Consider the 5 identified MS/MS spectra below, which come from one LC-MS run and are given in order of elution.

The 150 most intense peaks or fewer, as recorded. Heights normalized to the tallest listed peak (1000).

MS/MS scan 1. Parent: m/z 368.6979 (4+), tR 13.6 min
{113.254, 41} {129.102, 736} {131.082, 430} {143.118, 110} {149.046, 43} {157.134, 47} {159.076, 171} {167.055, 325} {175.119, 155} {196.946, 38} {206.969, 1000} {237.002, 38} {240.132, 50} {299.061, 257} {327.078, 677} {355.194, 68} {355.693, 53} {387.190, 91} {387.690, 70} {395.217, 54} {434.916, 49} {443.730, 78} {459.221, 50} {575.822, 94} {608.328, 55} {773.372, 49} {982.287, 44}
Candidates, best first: {"SAVKEALGEKM[Oxidation]HR": "90%"}
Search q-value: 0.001 | Species: Pyrococcus furiosus
Fragment assignments:
131.082,a2
159.076,b2
175.119,y1
240.132,b3-H2O
387.190,y6++
387.690,y6++ isotope
395.217,y3-CH4SO
443.730,y7++
773.372,y6

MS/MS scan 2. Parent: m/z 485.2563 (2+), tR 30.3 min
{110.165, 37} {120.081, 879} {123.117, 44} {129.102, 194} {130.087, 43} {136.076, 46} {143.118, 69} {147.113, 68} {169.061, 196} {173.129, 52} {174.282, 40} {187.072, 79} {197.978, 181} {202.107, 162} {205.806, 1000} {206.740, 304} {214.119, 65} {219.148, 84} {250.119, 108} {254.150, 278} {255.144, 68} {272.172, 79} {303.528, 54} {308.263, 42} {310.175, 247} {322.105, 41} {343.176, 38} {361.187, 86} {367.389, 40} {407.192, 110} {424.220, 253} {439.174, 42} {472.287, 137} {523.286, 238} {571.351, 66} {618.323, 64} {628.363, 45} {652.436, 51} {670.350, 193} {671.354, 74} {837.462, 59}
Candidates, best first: {"EGIFVNYK": "99%"}
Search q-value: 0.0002 | Species: Pyrococcus furiosus
Fragment assignments:
120.081,imm F
129.102,y1-H2O
130.087,y1-NH3
136.076,imm Y
147.113,y1
169.061,b2-H2O
187.072,b2
214.119,int VN
310.175,y2
361.187,int FVN
407.192,y3-NH3
424.220,y3
523.286,y4
670.350,y5
671.354,y5 isotope

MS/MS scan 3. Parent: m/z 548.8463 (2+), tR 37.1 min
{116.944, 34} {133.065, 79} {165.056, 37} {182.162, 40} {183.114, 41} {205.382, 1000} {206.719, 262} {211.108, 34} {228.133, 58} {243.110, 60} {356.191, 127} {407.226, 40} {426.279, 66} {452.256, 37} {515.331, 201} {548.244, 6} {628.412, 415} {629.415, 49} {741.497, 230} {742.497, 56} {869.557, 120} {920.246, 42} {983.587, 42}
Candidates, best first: {"INQIIQVLR": "99%"}
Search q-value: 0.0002
Fragment assignments:
211.108,b2-NH3
228.133,b2
243.110,int NQ
356.191,b3
452.256,b4-NH3
515.331,y4
628.412,y5
629.415,y5 isotope
741.497,y6
742.497,y6 isotope
869.557,y7
983.587,y8

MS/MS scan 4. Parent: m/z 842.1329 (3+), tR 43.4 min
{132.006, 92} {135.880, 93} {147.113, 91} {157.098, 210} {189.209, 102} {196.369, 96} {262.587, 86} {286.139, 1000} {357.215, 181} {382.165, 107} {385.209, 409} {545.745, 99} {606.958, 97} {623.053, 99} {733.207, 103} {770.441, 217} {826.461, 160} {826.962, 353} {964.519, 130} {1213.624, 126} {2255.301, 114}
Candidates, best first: {"VGEVVIFEPASTIFHKPIQGEVK": "90%"}
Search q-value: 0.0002
Fragment assignments:
147.113,y1
157.098,b2
286.139,b3
357.215,y3-H2O
385.209,b4
770.441,y7
826.461,y15++
964.519,y17++

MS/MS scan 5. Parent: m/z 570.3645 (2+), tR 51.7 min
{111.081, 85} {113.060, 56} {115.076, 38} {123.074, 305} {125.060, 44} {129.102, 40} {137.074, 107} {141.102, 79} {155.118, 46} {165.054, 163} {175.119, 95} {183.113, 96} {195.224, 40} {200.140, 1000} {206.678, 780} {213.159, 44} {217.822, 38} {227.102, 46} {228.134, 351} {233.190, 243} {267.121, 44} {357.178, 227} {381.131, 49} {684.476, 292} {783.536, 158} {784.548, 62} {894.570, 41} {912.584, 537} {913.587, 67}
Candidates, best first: {"NIEVLALLVR": "90%"}
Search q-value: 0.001 | Species: Pyrococcus furiosus
Fragment assignments:
175.119,y1
200.140,a2
213.159,int VL
228.134,b2
357.178,b3
684.476,y6
783.536,y7
894.570,y8-H2O
912.584,y8
913.587,y8 isotope

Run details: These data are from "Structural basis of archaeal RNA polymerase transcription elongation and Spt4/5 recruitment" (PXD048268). Sample from Pyrococcus furiosus. The sample: strain: HisOnly; material: His-tag affinity eluate from cell lysate; genotype: plasmid expressing 6xHis-tag only; treatment: pulldown bait: His-tag only (control); time: 12 hours growth; medium: half-strength SME with yeast extract, peptone, pyruvate; setting: 95 °C, anaerobic. The digesting enzyme was trypsin. For these measurements the instrument was Q Exactive HF.